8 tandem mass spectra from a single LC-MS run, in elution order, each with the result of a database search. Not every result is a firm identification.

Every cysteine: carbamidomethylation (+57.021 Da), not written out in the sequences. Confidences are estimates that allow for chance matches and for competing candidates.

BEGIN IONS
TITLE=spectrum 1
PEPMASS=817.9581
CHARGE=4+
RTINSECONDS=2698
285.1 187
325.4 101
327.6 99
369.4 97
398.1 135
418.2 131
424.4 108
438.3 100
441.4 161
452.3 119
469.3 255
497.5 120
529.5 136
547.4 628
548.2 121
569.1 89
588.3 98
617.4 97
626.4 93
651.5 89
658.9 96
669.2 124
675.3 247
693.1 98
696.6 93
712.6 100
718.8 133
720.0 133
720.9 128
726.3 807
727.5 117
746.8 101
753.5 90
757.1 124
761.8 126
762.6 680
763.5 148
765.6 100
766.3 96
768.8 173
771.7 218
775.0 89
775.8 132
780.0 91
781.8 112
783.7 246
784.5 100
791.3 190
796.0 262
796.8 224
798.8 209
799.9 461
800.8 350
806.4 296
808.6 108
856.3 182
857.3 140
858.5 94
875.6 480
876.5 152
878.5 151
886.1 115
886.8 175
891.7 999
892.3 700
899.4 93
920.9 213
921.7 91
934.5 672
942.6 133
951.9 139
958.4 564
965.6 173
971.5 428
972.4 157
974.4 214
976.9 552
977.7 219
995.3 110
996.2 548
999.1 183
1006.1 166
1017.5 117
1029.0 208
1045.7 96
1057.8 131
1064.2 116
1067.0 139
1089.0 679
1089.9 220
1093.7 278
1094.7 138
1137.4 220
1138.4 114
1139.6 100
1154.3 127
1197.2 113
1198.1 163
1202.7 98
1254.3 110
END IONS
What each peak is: y4 (418.2), y5 (547.4), y6 (675.3), y7 (762.6), y8 (875.6), y9 (974.4), y10 (1137.4), y17++ (971.5), y19++ (1089.0), y19+++ (726.3), y24+++ (891.7), y25+++ (934.5), b3 (285.1), b5 (469.3), b10 (965.6), b11 (1093.7), b20++ (1067.0), b23++ (1254.3), y5 isotope (548.2), y7 isotope (763.5), y8 isotope (876.5), b11 isotope (1094.7), y10 isotope (1138.4)
Peptide: GQVLAKPGTIKPHTKFEAEVYVLSKEEGGR
Conf.: likely
Other contenders: GQVLVKPGSVKPHTKFEAEVYVLSKEEGGR (unlikely)
Different peptides fit this precursor.

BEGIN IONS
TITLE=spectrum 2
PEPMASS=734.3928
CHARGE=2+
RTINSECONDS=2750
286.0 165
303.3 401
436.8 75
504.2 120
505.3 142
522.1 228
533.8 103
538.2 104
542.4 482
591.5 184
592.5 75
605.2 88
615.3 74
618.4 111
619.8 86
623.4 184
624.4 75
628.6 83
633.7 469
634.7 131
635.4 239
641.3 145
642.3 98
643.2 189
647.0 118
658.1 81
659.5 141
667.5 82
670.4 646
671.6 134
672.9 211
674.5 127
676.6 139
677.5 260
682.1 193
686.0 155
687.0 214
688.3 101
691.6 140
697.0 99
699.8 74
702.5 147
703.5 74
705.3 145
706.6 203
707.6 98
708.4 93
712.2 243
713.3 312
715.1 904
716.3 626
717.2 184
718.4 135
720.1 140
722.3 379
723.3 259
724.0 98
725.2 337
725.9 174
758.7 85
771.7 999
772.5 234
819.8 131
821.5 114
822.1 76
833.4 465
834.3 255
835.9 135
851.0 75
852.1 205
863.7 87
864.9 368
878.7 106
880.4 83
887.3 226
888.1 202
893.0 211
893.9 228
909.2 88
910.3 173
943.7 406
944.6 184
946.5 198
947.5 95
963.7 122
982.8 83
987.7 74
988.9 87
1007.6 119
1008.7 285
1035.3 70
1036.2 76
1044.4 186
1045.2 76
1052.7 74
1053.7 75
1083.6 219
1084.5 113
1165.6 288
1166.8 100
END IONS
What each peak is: y2 (303.3), y4 (505.3), y5 (618.4), y7 (833.4), y8 (946.5), y9 (1083.6), y9++ (542.4), b6 (635.4), b7 (722.3), b11 (1165.6), b5-H2O (504.2), prec-H2O++ (725.2), y7 isotope (834.3), y8 isotope (947.5), y9 isotope (1084.5)
Peptide: DGLVHISQISDQR
Conf.: probable
Modifications: none
Elemental formula: C61H102N20O22

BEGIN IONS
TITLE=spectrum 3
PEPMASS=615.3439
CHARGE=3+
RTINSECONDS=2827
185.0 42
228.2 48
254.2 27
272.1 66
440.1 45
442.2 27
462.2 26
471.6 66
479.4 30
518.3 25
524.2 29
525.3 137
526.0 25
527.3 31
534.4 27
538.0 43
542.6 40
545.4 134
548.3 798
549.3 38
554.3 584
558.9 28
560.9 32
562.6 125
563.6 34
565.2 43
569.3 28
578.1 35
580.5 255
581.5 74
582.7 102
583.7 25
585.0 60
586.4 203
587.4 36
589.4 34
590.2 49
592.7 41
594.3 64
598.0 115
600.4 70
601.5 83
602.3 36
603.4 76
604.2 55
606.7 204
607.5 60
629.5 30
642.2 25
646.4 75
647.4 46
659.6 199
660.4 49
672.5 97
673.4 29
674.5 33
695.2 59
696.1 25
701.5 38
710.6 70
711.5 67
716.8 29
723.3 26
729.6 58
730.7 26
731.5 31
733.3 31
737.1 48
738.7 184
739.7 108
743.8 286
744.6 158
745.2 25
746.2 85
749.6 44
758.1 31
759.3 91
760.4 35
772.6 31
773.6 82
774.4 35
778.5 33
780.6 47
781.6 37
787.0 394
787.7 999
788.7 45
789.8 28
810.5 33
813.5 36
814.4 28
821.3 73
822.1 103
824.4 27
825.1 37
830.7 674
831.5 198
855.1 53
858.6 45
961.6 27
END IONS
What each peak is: y5 (589.4), y6 (646.4), y7 (759.3), y12++ (659.6), y14++ (738.7), y15++ (787.0), y15+++ (525.3), y16++ (830.7), y16+++ (554.3), y17+++ (586.4), b2 (185.0), b3 (272.1), b6 (527.3), y7 isotope (760.4)
Peptide: SPSPSAPSFVQIGQSVKK
Conf.: probable
Modifications: none
Elemental formula: C82H134N22O26

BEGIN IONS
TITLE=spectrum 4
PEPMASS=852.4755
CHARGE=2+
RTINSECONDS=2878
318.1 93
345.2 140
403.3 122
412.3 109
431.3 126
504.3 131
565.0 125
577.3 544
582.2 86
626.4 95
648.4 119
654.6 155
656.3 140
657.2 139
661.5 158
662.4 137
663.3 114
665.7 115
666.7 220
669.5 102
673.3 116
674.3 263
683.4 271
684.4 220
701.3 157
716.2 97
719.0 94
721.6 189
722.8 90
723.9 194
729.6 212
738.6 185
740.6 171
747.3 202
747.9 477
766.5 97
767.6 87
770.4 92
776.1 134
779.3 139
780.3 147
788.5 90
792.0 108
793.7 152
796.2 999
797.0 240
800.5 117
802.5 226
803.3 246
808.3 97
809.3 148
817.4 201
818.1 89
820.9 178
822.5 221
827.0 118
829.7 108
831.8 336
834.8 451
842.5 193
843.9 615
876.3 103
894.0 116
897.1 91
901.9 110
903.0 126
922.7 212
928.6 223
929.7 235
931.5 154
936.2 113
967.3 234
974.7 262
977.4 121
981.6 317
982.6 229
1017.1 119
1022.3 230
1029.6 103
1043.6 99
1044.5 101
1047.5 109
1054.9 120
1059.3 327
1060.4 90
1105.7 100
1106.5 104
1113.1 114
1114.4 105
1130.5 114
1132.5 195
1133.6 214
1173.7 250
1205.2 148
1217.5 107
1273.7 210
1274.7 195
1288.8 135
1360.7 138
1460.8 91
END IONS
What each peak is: y3 (345.2), y8 (928.6), y9 (1043.6), y11 (1273.7), y12++ (719.0), y14++ (796.2), b4 (431.3), b6 (661.5), b10 (1132.5), a4 (403.3), a5 (504.3), prec-H2O++ (843.9), y11 isotope (1274.7)
Peptide: LPGYTEDEKVNIVVK
Conf.: probable
Modifications: none
Elemental formula: C77H126N18O25

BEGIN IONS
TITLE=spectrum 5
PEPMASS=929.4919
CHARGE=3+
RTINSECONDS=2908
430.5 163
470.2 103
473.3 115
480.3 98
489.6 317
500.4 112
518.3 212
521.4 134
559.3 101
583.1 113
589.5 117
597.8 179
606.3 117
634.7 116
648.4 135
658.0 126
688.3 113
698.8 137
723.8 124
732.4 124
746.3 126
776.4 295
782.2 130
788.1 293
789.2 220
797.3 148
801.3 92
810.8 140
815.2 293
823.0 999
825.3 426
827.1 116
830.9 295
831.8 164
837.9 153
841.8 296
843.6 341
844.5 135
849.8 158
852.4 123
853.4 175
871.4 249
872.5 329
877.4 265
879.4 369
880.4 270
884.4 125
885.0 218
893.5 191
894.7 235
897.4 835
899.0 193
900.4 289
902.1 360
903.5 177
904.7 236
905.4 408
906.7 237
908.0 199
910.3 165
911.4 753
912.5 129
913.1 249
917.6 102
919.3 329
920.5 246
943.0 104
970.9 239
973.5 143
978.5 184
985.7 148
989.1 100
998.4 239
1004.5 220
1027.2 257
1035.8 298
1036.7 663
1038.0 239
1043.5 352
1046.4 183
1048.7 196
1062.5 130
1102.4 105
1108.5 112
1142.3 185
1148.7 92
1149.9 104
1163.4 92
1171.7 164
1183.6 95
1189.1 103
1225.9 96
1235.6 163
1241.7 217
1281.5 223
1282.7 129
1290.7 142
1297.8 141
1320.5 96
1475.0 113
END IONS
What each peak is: y4 (430.5), y8 (879.4), y9 (978.5), y9++ (489.6), y11 (1148.7), b17++ (905.4), b23++ (1235.6)
Peptide: VEVHHHEVATAGQNEIGVSFNTLVAK
Conf.: likely

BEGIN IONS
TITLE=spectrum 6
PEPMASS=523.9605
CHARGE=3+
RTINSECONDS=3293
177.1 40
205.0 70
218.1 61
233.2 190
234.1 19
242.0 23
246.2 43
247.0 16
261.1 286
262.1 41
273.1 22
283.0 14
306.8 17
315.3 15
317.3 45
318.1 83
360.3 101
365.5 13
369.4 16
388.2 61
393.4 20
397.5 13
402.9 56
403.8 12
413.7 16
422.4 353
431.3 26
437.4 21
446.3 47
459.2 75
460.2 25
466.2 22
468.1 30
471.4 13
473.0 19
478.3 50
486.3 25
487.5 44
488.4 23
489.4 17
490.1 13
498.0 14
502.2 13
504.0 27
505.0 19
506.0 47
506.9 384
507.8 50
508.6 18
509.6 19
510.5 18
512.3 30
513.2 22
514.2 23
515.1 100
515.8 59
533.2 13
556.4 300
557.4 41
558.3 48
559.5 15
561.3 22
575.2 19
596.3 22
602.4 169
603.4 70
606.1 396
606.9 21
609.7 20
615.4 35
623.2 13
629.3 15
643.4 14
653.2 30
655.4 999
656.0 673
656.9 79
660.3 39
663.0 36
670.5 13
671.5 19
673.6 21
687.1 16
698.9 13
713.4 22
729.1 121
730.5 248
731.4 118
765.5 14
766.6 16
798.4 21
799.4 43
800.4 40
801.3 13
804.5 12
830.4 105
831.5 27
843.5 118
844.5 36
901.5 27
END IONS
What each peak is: y2 (246.2), y8++ (478.3), y9++ (506.9), y10++ (556.4), y11++ (606.1), y12++ (655.4), y13++ (729.1), b2 (261.1), b3 (360.3), b4 (459.2), b5 (558.3), b6 (615.4), a2 (233.2), b4 isotope (460.2), b5 isotope (559.5)
Peptide: LFVVVGPCSIHDVK
Conf.: probable
Modifications: only the fixed ones
Elemental formula: C72H116N18O19S

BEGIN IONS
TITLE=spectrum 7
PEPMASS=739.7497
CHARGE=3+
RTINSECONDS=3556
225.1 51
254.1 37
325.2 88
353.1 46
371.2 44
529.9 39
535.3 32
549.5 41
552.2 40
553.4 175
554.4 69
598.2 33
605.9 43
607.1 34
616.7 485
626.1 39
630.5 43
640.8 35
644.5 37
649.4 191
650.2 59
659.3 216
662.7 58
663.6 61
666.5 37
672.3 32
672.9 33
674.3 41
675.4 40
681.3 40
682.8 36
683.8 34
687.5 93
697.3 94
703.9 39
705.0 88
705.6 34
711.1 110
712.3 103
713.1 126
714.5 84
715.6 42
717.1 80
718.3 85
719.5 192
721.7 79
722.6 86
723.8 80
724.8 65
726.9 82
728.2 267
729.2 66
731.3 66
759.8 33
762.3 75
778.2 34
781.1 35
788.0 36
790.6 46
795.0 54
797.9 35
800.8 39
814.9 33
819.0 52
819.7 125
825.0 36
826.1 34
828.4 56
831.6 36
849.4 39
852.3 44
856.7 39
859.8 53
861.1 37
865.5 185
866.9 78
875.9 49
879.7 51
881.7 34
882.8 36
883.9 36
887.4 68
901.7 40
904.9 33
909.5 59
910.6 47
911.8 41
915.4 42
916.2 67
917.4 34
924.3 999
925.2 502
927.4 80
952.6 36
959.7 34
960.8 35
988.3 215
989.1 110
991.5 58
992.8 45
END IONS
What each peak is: y15++ (924.3), y15+++ (616.7), y17++ (988.3), y17+++ (659.3), b4 (371.2), b13-H2O++ (687.5), a6 (553.4)
Peptide: ELGAPLNTPVKRDDIYLFR
Conf.: probable
Modifications: none
Elemental formula: C101H161N27O29

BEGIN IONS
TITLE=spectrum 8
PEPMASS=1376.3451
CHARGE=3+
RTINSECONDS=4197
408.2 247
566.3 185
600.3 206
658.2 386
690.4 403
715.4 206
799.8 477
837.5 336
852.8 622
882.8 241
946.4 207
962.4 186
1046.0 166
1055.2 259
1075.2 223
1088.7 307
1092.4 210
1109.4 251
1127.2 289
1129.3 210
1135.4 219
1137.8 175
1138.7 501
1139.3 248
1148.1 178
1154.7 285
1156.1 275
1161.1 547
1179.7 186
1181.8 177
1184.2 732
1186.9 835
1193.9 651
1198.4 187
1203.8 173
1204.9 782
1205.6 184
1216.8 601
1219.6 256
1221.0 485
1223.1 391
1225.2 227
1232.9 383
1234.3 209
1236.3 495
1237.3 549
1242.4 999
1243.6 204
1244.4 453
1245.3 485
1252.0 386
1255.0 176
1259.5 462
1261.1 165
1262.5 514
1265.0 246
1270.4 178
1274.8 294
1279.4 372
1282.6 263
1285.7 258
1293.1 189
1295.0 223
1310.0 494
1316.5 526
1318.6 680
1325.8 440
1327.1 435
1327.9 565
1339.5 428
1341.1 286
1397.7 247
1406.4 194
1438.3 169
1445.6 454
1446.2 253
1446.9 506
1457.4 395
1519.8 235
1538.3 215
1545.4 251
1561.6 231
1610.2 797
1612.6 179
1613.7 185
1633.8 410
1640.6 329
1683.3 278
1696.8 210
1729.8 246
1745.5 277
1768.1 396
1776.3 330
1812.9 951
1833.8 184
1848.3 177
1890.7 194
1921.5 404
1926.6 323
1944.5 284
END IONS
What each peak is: y11 (1216.8), y20++ (1092.4), y23++ (1242.4), y25++ (1397.7), y26++ (1445.6), y28++ (1545.4), y29++ (1610.2), y33++ (1776.3), y35++ (1848.3), b12 (1109.4), b25++ (1295.0), b35++ (1812.9), y5-H2O (600.3), b13-H2O (1219.6), b33-H2O++ (1696.8)
Peptide: YPTAGSSSSAEAQPFYVNSPYGITLAHNGNLTNVDQLSR
Conf.: likely

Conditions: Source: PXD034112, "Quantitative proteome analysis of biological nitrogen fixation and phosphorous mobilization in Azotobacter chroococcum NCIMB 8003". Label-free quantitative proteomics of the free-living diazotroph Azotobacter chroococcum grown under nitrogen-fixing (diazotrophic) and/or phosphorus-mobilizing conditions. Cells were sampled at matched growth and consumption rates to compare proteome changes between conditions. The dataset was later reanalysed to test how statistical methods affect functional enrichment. Sample details: organism: Azotobacter chroococcum; strain: NCIMB 8003; material: cells. Cleavage enzyme: trypsin. How were the spectra acquired? On Orbitrap Fusion, using CID. Expect fragment mass errors of up to 0.5 m/z.